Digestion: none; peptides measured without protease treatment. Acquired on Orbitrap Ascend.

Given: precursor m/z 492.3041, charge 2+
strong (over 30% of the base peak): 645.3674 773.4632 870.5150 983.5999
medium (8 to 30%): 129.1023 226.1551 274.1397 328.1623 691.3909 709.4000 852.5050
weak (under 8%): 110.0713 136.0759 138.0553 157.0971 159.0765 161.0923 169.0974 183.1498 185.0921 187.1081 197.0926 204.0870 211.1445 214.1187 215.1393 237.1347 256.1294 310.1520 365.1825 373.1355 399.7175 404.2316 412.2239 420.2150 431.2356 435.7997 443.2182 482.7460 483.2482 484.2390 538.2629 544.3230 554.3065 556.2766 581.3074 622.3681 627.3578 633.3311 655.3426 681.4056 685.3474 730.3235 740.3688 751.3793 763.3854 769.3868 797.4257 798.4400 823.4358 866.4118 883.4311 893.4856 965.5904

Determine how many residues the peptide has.
9 residues long.

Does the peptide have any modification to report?
Negative.

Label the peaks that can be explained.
[(161.0923, "y2"), (183.1498, "a2"), (211.1445, "b2"), (215.1393, "int. TI"), (226.1551, "int. PK"), (431.2356, "y4"), (544.3230, "y5"), (627.3578, "y6-18"), (645.3674, "y6"), (773.4632, "y7"), (852.5050, "y8-18"), (870.5150, "y8"), (983.5999, "parent")]

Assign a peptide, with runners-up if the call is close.
  IPKTINRAA (high)